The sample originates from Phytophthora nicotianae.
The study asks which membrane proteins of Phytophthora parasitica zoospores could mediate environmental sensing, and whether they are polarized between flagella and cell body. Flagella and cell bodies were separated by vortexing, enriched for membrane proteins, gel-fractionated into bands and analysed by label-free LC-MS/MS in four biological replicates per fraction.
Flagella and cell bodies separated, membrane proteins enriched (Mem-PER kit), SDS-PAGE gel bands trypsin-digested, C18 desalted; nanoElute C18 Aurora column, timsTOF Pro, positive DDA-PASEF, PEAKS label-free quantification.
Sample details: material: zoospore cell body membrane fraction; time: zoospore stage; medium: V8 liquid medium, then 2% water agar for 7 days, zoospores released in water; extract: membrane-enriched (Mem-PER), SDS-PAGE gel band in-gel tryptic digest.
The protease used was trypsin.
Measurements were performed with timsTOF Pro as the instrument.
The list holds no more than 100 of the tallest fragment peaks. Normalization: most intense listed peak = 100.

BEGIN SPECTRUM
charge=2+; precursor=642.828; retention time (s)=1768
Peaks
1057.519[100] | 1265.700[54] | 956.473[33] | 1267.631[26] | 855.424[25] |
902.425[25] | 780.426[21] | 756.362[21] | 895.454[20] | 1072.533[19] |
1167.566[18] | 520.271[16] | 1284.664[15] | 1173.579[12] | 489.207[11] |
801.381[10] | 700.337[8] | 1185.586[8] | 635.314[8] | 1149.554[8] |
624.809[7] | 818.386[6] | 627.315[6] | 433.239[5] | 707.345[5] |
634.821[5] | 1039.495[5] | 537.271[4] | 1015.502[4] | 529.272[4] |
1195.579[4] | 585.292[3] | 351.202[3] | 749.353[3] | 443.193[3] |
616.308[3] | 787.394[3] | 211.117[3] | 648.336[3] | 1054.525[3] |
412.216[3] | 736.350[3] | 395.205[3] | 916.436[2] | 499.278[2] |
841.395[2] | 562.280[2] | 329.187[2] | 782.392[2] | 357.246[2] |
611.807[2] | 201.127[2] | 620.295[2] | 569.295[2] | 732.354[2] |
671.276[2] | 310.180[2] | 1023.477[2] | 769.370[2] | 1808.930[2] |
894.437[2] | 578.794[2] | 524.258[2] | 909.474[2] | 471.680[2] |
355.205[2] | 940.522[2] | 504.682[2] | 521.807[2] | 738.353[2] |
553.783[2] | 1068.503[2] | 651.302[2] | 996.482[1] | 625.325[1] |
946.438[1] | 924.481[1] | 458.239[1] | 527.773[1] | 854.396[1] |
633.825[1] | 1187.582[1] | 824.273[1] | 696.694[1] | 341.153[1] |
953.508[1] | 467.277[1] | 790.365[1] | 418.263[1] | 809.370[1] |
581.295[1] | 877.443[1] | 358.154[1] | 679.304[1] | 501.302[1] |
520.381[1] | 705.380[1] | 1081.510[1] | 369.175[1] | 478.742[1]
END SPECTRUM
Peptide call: VQTTVEEFFGK
Certainty: 0.99
Molecular formula: C59H89N13O19
Intensity explained: 37%
Cleavages seen: 9 of 10
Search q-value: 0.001
Neutral mass: 1283.641 Da
Explained peaks:
329.187  b3
351.202  y3
412.216  b4-H2O
478.742  y8++
529.272  y9++
627.315  y5
633.825  parent-H2O++
738.353  y6-H2O
756.362  y6
769.370  b7-H2O
787.394  b7
855.424  y7
916.436  b8-H2O
956.473  y8
1039.495  y9-H2O
1057.519  y9
1081.510  b9
1167.566  y10-H2O
1185.586  y10
Likely co-fragmented peptide: EVYDFLSSAGAK [z=2] - y5 433.239, y6 520.271, y8 780.426, b7 854.396, y9 895.454